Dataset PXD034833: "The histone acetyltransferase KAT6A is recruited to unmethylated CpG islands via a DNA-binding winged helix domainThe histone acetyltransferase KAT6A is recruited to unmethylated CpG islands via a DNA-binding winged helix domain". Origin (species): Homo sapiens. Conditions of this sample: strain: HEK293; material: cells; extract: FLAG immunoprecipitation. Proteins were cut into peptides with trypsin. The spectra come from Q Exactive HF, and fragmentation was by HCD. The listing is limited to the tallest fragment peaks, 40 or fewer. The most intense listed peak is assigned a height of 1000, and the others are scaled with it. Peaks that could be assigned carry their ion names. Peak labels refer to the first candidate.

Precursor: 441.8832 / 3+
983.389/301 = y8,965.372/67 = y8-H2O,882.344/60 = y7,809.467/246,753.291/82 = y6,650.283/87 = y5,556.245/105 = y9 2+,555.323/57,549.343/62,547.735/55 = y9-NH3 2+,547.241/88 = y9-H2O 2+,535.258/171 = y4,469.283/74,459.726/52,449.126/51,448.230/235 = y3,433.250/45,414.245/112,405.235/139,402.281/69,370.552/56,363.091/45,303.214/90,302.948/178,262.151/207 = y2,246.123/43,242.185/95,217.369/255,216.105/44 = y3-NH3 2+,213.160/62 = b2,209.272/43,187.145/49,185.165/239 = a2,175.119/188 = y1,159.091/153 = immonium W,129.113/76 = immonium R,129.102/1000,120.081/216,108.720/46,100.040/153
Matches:
* VLKTECDSWSR (99%)
Elemental formula: C56H90N16O19S
Mass error: -0.8 ppm
Share of listed intensity explained: 41%
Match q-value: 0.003
Precursor neutral mass: 1322.628 Da
Residues the ladder does not order: V1-L2